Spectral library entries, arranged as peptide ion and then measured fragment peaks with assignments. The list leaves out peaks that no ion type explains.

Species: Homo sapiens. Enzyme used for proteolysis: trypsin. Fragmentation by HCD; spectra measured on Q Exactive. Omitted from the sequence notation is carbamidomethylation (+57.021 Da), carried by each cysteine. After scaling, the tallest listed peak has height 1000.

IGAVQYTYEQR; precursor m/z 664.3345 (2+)
101.071|115 (Q immonium)
129.066|52 (int(GA))
136.075|170 (Y immonium)
143.118|327 (a2)
158.092|64 (y1-NH3)
171.112|1000 (b2)
175.119|256 (y1)
200.139|67 (int(VQ-CO))
214.154|34 (a3)
228.133|309 (int(VQ))
237.123|42 (int(YT-CO))
242.149|992 (b3)
247.107|62 (int(YT-H2O))
264.135|50 (int(QY-CO))
265.117|55 (int(YT))
286.150|108 (y2-NH3)
292.128|43 (int(QY))
293.112|33 (int(YE))
299.172|68 (int(AVQ))
303.177|429 (y2)
313.222|269 (a4)
341.218|71 (b4)
356.193|48 (int(GAVQ))
432.218|110 (y3)
485.226|70 (y7-H2O++)
578.259|29 (y4-NH3)
595.283|231 (y4)
679.303|32 (y5-NH3)
696.328|535 (y5)
841.386|51 (y6-H2O)
842.370|36 (y6-NH3)
859.392|756 (y6)
969.441|130 (y7-H2O)
970.427|254 (y7-NH3)
987.451|556 (y7)
1086.518|122 (y8)
1157.550|34 (y9)
1214.578|130 (y10)
Certainty: very high